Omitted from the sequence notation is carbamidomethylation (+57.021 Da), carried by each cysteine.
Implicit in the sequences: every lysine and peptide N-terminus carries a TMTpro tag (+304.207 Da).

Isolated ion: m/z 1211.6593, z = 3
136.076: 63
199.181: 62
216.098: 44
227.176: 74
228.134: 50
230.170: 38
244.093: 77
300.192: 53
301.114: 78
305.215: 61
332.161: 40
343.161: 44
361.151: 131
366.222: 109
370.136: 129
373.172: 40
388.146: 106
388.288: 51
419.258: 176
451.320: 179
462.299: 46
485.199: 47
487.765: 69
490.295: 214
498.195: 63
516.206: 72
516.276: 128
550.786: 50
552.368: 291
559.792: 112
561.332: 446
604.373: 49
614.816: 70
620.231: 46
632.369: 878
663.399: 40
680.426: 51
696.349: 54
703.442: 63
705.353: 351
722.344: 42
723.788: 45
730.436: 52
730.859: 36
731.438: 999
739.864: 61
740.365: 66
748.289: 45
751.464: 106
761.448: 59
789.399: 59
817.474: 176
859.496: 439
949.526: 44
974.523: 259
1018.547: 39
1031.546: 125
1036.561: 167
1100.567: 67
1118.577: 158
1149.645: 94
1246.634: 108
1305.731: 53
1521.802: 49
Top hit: NAAAVQDGSQYSVLLIITDGVISDM(+15.99)AQTK (fairly confident, 90%)
PTMs: oxidation on M25 | Chemical formula: C145[13C]14H264N36[15N]4O53S | Theoretical neutral mass: 3631.9264 Da | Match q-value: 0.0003 | Source protein: Copine-5 (Cpne5, A0A8I6A0U5) | Residues: 461-489 | Residues the ladder does not order: Y11-I22, S23-M25
Ions assigned: 731.44 -> b5+ | 632.37 -> b4+ | 561.33 -> b3+ | 859.50 -> b6+ | 552.37 -> y2+ | 974.52 -> b7+ | 490.30 -> b2+ | 451.32 -> y1+ | 419.26 -> b1+ | 1036.56 -> y7-CH4SO+ | 1118.58 -> b9+ | 1031.55 -> b8+ | 1246.63 -> b10+ | 388.15 -> int QDGS | 751.46 -> y4+ | 1149.65 -> y8-CH4SO+ | 301.11 -> int QDG | 244.09 -> int QD | 227.18 -> int LL | 1100.57 -> y7+ | 703.44 -> a5+ | 136.08 -> imm(Y) | 199.18 -> int LL-CO | 305.22 -> tag ion | 300.19 -> int SVL | 1305.73 -> y10-CH4SO+ | 680.43 -> y3+ | 550.79 -> y7++ | 228.13 -> int VQ | 1521.80 -> y12-CH4SO+ | 604.37 -> a4+ | 462.30 -> a2+ | 216.10 -> int SQ | 949.53 -> y6-CH4SO+ | 343.16 -> int VQD | 373.17 -> int TDGV | 663.40 -> y3-NH3+

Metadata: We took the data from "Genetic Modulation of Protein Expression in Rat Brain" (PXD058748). Sampled organism(s): Rattus norvegicus. Proteolysis: trypsin. Instrument used: Orbitrap Fusion. Fragmentation used: HCD.